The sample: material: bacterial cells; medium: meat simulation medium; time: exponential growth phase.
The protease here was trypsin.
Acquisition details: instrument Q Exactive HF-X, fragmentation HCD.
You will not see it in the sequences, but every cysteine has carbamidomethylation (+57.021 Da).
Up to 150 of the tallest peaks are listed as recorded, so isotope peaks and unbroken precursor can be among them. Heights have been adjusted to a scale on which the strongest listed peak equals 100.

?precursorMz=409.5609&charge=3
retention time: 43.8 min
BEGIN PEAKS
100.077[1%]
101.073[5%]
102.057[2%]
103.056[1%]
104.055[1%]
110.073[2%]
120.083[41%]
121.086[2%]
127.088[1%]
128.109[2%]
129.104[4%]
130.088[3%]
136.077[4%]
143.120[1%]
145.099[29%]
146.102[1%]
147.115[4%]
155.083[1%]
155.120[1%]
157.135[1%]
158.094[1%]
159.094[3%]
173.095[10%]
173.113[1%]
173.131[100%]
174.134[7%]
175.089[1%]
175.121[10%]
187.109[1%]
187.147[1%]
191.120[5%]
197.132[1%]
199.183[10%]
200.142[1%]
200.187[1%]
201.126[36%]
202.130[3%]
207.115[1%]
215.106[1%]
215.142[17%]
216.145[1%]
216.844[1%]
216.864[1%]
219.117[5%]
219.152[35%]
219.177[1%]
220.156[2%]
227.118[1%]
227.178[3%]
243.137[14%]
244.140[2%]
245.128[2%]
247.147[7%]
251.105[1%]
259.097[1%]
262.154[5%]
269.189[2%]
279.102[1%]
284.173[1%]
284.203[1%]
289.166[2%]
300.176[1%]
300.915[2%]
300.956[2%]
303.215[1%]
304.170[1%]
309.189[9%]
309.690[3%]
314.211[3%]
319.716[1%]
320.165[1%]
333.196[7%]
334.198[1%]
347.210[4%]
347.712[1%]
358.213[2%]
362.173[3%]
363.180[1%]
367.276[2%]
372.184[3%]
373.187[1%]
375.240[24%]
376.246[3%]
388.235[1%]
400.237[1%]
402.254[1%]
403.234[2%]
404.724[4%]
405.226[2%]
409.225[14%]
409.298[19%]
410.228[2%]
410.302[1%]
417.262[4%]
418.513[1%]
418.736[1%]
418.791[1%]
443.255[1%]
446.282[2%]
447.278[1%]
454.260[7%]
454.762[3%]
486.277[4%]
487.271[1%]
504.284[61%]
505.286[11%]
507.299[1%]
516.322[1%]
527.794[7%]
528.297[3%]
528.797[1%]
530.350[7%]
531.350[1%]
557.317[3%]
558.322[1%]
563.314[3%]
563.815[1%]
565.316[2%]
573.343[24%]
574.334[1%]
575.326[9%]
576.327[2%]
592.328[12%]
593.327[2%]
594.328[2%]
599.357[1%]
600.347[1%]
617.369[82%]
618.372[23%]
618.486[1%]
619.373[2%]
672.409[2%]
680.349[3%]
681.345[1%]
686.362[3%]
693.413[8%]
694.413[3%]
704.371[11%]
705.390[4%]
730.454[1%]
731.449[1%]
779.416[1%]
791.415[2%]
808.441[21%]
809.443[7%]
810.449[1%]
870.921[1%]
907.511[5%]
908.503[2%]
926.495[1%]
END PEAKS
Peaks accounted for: 120.083: immonium F | 121.086: immonium F 13C | 129.104: y1-H2O+ | 130.088: y1-NH3+ | 136.077: immonium Y | 145.099: a2+ | 146.102: a2+ 13C | 147.115: y1+ | 155.083: b2-H2O+ | 173.095: b2+ | 303.215: y2+ | 320.165: b3+ | 347.210: y5++ | 347.712: y5++ 13C | 362.173: internal-FVD | 363.180: internal-FVD 13C | 400.237: y3-NH3+ | 404.724: y6++ | 405.226: y6++ 13C | 417.262: y3+ | 454.260: y7++ | 454.762: y7++ 13C | 527.794: y8++ | 528.297: y8++ 13C | 528.797: y8++ 13C2 | 530.350: y4+ | 531.350: y4+ 13C | 563.314: y9++ | 563.815: y9++ 13C | 693.413: y5+ | 694.413: y5+ 13C | 791.415: y6-NH3+ | 808.441: y6+ | 809.443: y6+ 13C | 810.449: y6+ 13C2 | 907.511: y7+
Peptide call: TAFVDYLNRK (prob. 0.99)
Modifications: none
Molecular formula: C56H87N15O16
Error: +12.5 ppm
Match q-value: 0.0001
Order not shown by the fragments: none
Another precursor seems to contribute: FVGIIDR, 2+, precursor 410.24. Ions: 175.121: y1+ | 247.147: b2+ | 304.170: b3+ | 403.234: y3+ | 516.322: y4+ | 573.343: y5+ | 672.409: y6+